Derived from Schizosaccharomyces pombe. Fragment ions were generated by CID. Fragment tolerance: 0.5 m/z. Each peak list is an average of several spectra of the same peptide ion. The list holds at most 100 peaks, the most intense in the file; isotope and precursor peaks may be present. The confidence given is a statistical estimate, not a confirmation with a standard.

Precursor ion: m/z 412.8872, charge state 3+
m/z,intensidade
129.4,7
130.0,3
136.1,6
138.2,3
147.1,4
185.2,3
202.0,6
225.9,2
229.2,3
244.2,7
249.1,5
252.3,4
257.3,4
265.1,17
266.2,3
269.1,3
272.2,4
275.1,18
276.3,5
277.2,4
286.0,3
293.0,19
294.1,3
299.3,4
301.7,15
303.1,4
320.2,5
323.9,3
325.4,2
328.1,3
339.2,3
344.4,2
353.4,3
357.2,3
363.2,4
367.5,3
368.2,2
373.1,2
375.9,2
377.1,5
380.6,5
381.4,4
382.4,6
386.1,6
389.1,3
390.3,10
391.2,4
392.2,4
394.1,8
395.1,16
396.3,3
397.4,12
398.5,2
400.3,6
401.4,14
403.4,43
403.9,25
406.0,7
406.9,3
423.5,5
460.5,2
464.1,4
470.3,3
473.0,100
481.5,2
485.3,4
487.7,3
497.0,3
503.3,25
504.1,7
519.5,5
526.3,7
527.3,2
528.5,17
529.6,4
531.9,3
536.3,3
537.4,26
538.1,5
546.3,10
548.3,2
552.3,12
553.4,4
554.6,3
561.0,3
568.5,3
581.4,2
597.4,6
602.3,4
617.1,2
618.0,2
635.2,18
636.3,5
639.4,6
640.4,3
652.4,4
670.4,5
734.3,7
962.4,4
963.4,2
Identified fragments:
- 147.1: y(1)
- 390.3: y(3)
- 503.3: y(4)
- 602.3: y(5)
- 301.7: y(5)^2+
- 473.0: y(8)^2+
- 537.4: y(9)^2+
- 293.0: b(2)
- 392.2: b(3)
- 635.2: b(5)
- 734.3: b(6)
- 962.4: b(8)
- 485.3: y(4)-18
- 265.1: a(2)
- 275.1: y(2) or b(2)-18
- 504.1: y(4) isotope
- 636.3: b(5) isotope
- 963.4: b(8) isotope
Call: YEVNEVIDKK
Est. probability: 99%
Monoisotopic mass: 1235.6398 Da
Share of listed intensity explained: 41%
Bond coverage: 8 of 9
Protein match: Uncharacterized protein C21C3.14c (SPBC21C3.14c, Q9P7L0)
Position in protein: 96-105
Organism: Schizosaccharomyces pombe
Stretches of unproven order: N4-E5